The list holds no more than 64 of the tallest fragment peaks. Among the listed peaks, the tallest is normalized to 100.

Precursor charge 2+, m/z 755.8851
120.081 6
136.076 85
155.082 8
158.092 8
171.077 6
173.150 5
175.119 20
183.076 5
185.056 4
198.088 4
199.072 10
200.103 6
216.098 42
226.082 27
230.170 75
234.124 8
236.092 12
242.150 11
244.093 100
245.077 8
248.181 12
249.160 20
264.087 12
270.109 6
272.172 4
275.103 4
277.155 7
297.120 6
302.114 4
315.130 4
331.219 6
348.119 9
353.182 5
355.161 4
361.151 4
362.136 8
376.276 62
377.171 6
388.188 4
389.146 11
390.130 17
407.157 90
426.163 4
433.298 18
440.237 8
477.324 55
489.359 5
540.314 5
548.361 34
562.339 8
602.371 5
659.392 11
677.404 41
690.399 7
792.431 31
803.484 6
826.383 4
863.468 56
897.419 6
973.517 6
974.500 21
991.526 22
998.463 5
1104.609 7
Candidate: NEYLQADEATK[TMT6plex]
ID confidence: 0.99
Monoisotopic mass: 1509.7514 Da; Precursor error: +2.8 ppm; Intensity explained: 76%; Bonds covered: 9 of 10; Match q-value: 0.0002; Source protein: E3 ubiquitin-protein ligase RNF14 (Rnf14, Q9JI90); Protein positions: 363-373; Precursor neutral mass: 1509.756 Da; Order not fixed by the main ion series: N1-E2
Peak identities: 136.08 is immonium Y | 200.10 is QA internal | 216.10 is a2 | 226.08 is b2-H2O | 230.17 is tag ion | 242.15 is LQ internal | 244.09 is b2 | 245.08 is DE internal | 249.16 is YL-CO internal | 277.16 is YL internal | 315.13 is QAD internal | 376.28 is y1 | 389.15 is b3-H2O | 390.13 is b3-NH3 | 407.16 is b3 | 477.32 is y2 | 548.36 is y3 | 659.39 is y4-H2O | 677.40 is y4 | 792.43 is y5 | 863.47 is y6 | 973.52 is y7-H2O | 974.50 is y7-NH3 | 991.53 is y7 | 1104.61 is y8

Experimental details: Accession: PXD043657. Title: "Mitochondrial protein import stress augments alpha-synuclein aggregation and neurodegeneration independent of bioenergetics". Derived from Mus musculus. Sample details: material: spinal cord, Triton X-100 insoluble fraction; extract: 0.5% Triton X-100 insoluble fraction. The digestion used trypsin. Instrument: Orbitrap Fusion Lumos.